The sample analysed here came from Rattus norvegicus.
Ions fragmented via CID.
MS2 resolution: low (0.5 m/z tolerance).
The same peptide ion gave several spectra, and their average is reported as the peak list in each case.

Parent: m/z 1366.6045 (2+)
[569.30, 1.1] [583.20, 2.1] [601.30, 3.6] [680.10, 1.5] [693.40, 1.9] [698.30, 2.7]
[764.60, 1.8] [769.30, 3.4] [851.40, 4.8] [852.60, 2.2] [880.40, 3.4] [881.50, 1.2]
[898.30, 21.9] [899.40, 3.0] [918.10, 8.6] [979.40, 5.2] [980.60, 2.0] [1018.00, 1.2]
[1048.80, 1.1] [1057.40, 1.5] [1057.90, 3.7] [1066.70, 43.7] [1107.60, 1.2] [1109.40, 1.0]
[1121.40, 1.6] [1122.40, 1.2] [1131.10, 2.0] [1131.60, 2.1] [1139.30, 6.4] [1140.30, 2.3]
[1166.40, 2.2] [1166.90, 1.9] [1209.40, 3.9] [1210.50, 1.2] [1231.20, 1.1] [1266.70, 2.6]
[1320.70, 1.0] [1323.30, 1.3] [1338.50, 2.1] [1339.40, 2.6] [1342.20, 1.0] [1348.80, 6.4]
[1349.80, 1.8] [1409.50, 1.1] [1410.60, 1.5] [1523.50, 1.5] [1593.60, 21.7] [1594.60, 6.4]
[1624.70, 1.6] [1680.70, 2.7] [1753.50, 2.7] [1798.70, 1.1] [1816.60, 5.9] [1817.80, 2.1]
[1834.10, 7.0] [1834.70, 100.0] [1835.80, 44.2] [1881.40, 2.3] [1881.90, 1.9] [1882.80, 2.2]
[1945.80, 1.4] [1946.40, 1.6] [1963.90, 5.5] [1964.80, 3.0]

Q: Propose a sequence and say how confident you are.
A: EAAEAEPAEPGSPSAETEGASASSTSSPK, 0.99

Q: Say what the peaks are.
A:
851.40 → y9+
979.40 → y11+ +GA
1209.40 → y13+ +TE
1338.50 → y14+ +E
1593.60 → y17+ +PSA
1680.70 → y18+ +S
1834.70 → y20+ +PG
918.10 → y20++
1963.90 → y21+ +E
1066.70 → y23++ +PA
1131.10 → y24++ +E
1166.40 → y25++ +A
1266.70 → y27++ +AE
601.30 → b6+
698.30 → b7+ +P
769.30 → b8+ +A
898.30 → b9+ +E
1139.30 → b12+ +PGS
1753.50 → b18+
583.20 → b6-H2O+
880.40 → b9-H2O+
852.60 → y9+ isotope
881.50 → b9-H2O+ isotope
899.40 → b9+ isotope
980.60 → y11+ isotope
1140.30 → b12+ isotope
1210.50 → y13+ isotope
1594.60 → y17+ isotope
1835.80 → y20+ isotope
1964.80 → y21+ isotope